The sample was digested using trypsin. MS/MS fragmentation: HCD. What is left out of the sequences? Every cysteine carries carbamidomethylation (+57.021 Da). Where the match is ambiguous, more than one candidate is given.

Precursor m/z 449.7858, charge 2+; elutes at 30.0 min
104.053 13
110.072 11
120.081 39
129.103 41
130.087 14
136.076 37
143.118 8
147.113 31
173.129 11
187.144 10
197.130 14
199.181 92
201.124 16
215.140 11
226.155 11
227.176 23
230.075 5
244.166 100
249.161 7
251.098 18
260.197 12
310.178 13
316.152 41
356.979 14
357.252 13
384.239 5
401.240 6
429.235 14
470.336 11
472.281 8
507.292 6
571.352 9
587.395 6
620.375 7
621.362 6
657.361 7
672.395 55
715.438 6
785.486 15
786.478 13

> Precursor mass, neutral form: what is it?
Subtract 1.00728 from the m/z and multiply the result by 2: 897.557 Da.

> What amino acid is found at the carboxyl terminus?
K = lysine.

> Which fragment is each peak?
y1 +K at 147.113 | y2 +P at 244.166 | y3 +I at 357.252 | y4 +D at 472.281 | y5 +V at 571.352 | y6 +T at 672.395 | y7 +L at 785.486 | b2 +LL at 227.176 | y1-H2O at 129.103 | y1-NH3 at 130.087 | y2-H2O at 226.155 | y7-H2O++ at 384.239 | a2 at 199.181 | int TV-CO at 173.129 | int LT-CO at 187.144 | int LT-H2O at 197.130 | int TV at 201.124 | int LT at 215.140 | int TVD at 316.152 | int LTVD at 429.235

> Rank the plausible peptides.
LLTVDIPK
Conf.: 0.99

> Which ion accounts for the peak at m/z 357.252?
m/z 357.252: y3, the last 3 residues (IPK), charge 1+.

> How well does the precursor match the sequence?
The computed m/z is 449.7840; the error is therefore +3.9 ppm.

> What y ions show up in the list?
y1, y2, y3, y4, y5, y6 and y7.

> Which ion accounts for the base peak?
Peak m/z 244.166 -> y2: the last 2 residues (PK), charge 1+.